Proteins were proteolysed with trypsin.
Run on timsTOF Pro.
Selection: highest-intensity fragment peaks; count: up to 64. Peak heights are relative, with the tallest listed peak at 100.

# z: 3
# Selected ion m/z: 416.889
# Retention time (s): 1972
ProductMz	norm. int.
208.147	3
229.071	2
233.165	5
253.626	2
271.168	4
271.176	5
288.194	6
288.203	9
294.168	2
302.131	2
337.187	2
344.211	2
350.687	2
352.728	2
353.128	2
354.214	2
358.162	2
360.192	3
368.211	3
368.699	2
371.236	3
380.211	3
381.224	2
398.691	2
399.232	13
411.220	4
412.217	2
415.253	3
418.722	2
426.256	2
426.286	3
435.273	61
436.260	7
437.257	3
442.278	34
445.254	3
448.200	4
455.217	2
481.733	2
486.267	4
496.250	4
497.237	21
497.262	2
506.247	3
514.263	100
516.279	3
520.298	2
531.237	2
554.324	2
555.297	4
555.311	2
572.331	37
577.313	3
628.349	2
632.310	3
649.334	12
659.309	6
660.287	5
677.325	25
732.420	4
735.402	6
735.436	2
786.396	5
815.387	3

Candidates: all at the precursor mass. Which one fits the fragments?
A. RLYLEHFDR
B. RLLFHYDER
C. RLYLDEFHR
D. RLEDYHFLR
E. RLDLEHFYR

D, RLEDYHFLR.

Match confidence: very high, 99%
Peak assignments: y2-NH3 (271.176), y2 (288.203), int. LED (358.162), b3-H2O (381.224), b6-H2O^2+ (398.691), b3 (399.232), y3 (435.273), int. YHF (448.200), a4 (486.267), b4-H2O (496.250), b4-NH3 (497.237), b4 (514.263), y4-H2O (554.324), y4 (572.331), a5 (649.334), b5-H2O (659.309), b5 (677.325)